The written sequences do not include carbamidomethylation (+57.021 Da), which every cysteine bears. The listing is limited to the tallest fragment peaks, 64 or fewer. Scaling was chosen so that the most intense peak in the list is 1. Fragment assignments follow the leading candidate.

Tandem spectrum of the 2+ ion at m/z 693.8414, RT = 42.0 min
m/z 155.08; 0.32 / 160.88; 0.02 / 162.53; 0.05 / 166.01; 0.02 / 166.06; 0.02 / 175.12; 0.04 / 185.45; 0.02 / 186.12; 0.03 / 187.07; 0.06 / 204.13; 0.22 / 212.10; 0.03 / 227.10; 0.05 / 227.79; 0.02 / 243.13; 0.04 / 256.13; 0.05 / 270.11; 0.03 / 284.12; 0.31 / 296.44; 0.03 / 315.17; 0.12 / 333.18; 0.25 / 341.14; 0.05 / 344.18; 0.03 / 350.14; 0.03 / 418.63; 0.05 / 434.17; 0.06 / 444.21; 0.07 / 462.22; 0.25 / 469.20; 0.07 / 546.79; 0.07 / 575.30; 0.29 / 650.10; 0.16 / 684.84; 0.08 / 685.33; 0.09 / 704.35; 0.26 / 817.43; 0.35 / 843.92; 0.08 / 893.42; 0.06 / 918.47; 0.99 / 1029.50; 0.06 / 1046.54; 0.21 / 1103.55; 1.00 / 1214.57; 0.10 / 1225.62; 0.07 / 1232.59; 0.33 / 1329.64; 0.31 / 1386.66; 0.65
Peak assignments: 204.13 y2 | 333.18 y3 | 462.22 y4 | 575.30 y5 | 704.35 y6 | 817.43 y7 | 918.47 y8 | 1046.54 y9 | 1103.55 y10 | 1232.59 y11 | 1329.64 y12 | 155.08 b2 | 284.12 b3 | 341.14 b4 | 469.20 b5 | 186.12 y2-18 | 315.17 y3-18 | 444.21 y4-18 | 1029.50 y9-17 | 1214.57 y11-18 | 256.13 a3 | 684.84 p-18(2+) | 685.33 p-17(2+) | 1386.66 p | 187.07 internal-EG | 227.10 internal-PE | 243.13 internal-LE | 344.18 internal-TLE
Proposed peptide: GPEGQTLEIEEGK, probability 0.99
PTMs: none; Molecular formula: C58H95N15O24; Calculated monoisotopic mass: 1385.6674 Da; Precursor mass error: +0.6 ppm; Bond coverage: 11 of 12

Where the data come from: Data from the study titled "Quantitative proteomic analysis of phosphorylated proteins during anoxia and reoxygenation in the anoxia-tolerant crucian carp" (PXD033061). The material is from Carassius carassius. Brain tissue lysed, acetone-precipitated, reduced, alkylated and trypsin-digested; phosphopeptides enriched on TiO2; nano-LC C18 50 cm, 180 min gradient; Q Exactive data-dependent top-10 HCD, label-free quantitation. Experimental condition: material: brain; extract: phosphopeptides (TiO2 enrichment). Proteins were digested with trypsin. The experiment used Q Exactive as its mass spectrometer.